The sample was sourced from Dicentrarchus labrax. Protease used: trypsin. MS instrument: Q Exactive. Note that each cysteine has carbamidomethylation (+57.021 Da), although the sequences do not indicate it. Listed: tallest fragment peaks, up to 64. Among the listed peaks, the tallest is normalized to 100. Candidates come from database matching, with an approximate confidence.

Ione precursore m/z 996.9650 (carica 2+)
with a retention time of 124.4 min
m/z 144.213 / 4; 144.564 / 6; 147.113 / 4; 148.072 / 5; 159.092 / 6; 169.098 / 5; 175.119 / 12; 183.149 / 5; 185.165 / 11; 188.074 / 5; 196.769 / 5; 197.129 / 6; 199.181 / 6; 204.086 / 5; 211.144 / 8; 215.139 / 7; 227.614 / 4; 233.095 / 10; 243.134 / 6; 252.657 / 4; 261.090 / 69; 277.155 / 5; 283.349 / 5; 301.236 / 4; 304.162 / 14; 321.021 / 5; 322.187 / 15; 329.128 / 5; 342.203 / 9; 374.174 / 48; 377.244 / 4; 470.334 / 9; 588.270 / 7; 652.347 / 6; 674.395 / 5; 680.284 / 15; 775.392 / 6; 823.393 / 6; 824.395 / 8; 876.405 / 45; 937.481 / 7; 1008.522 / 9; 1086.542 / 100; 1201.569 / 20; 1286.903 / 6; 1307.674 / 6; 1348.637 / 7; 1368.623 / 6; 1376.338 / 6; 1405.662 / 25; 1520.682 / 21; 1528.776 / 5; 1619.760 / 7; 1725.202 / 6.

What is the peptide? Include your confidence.
  MELVN[+0.9840]GFDPLPVSSSDER - near certain, 99%

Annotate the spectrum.
y1 at 175.119, internal PL-CO at 183.149, internal PV at 197.129, internal PL at 211.144, internal EL-CO at 215.139, a2 at 233.095, internal EL at 243.134, b2 at 261.090, y2 at 304.162, internal ELV at 342.203, b3 at 374.174, b5 at 588.270, y6 at 680.284, y8 at 876.405, y10 at 1086.542, y11 at 1201.569, y12 at 1348.637, y13 at 1405.662, y14 at 1520.682, y15 at 1619.760

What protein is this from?
Peptidase M20 domain containing 1, tandem duplicate 2 (A0A8P4FW48), residues 459 to 476 (not unique: other genes encoding it, 5).

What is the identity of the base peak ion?
The ion observed at m/z 1086.542 is y10. It represents the last 10 residues (PLPVSSSDER), charge 1+.